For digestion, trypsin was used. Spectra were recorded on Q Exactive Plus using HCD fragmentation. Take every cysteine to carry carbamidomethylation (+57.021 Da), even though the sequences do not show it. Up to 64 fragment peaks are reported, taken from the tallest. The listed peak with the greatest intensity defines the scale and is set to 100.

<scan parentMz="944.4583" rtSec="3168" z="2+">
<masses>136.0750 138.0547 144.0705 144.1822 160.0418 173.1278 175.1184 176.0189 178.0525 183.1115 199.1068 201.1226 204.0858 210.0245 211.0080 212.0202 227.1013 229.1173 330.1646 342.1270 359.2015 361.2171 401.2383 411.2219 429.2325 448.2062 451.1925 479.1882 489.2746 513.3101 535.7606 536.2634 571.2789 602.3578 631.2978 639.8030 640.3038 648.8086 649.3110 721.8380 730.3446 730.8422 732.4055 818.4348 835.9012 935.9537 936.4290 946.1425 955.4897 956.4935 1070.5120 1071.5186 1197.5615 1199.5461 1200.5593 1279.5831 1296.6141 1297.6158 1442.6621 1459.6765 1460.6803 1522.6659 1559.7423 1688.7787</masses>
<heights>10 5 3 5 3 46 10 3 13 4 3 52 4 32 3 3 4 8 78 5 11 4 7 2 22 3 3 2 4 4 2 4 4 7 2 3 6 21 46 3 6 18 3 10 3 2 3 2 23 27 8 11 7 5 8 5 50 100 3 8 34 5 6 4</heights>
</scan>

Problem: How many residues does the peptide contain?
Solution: It has 16 residues.

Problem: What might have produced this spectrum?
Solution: SIEVYPEDHSELQSVR
Probability: 0.99

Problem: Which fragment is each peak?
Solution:
175.1184,y(1) +R
361.2171,y(3) +SV
489.2746,y(4) +Q
602.3578,y(5) +L
818.4348,y(7) +SE
955.4897,y(8) +H
1070.5120,y(9) +D
535.7606,y(9)²⁺
1199.5461,y(10) +E
1296.6141,y(11) +P
648.8086,y(11)²⁺
1459.6765,y(12) +Y
730.3446,y(12)²⁺
201.1226,b(2) +SI
330.1646,b(3) +E
429.2325,b(4) +V
1279.5831,y(11)-NH3
639.8030,y(11)-H2O²⁺
640.3038,y(11)-NH3²⁺
1442.6621,y(12)-NH3
183.1115,b(2)-H2O
411.2219,b(4)-H2O
173.1278,a(2)
401.2383,a(4)
199.1068,internal PE-CO
227.1013,internal PE
229.1173,internal EV
342.1270,internal PED
479.1882,internal PEDH
136.0750,imm(Y)
956.4935,y(8) isotope